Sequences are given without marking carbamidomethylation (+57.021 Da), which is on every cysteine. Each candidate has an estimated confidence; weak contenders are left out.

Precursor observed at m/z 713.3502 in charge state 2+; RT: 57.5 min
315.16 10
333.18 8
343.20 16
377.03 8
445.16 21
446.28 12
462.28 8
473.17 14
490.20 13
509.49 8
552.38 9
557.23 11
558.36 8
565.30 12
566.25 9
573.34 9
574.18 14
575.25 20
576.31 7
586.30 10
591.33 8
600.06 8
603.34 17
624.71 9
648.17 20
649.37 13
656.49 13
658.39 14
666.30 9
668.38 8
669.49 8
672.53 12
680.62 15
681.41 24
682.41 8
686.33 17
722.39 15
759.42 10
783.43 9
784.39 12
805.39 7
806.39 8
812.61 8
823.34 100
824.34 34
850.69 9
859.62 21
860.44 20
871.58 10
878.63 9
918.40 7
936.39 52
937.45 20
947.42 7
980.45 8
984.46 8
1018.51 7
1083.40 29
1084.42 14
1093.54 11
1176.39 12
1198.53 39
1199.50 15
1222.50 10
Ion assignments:
333.18,y3
575.25,y5
722.39,y6
823.34,y7
936.39,y8
1083.40,y9
1198.53,y10
600.06,y10^2
343.20,b3
490.20,b4
603.34,b5
980.45,b8
1093.54,b9
1222.50,b10
557.23,y5-H2O
805.39,y7-H2O
918.40,y8-H2O
473.17,b4-NH3
586.30,b5-NH3
686.33,b6-H2O
462.28,a4
315.16,a3 or y3-H2O
576.31,y5 M+1
824.34,y7 M+1
937.45,y8 M+1
1084.42,y9 M+1
1199.50,y10 M+1
ID: LNDFLTM(+15.99)ELEGK
Estimated confidence: high, 99%
Formula: C62H100N14O22S
Calculated monoisotopic mass: 1424.6857 Da
Precursor error: +0.1 ppm
Explained intensity: 55%
Bond coverage: 9 of 11
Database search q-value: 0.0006
Order not fixed by the main ion series: L1-N2, G11-K12

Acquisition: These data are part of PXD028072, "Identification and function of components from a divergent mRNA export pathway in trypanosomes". Species of origin: Trypanosoma cruzi Dm28c. Enzyme: trypsin. Acquisition instrument: LTQ Orbitrap XL ETD. Fragment tolerance: 0.5 m/z.